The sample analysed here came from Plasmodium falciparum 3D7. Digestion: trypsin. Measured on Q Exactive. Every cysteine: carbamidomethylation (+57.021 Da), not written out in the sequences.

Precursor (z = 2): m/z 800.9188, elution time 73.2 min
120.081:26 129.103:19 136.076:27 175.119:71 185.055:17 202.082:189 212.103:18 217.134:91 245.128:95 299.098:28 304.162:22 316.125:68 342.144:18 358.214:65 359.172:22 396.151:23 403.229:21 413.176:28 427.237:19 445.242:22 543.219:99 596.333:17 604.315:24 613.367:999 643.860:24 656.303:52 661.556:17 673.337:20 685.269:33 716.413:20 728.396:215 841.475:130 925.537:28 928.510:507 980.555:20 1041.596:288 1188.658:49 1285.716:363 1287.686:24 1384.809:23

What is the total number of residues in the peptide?
Number of residues: 14.

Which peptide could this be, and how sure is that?
- SNNPFLSIDPIVER [firm, 99%]

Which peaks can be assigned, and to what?
imm(F) at 120.081 | y1+ at 175.119 | b2-NH3+ at 185.055 | b2+ at 202.082 | internal NP at 212.103 | internal PF-CO at 217.134 | internal PF at 245.128 | b3-NH3+ at 299.098 | y2+ at 304.162 | b3+ at 316.125 | internal PFL at 358.214 | internal NPF at 359.172 | b4-NH3+ at 396.151 | y3+ at 403.229 | b4+ at 413.176 | internal PFLS at 445.242 | b5-NH3+ at 543.219 | y5-NH3+ at 596.333 | y5+ at 613.367 | b6-NH3+ at 656.303 | b6+ at 673.337 | y6+ at 728.396 | y7+ at 841.475 | y8+ at 928.510 | y9+ at 1041.596 | y10+ at 1188.658 | y11+ at 1285.716

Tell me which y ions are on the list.
y1, y2, y3, y5, y6, y7, y8, y9, y10 and y11.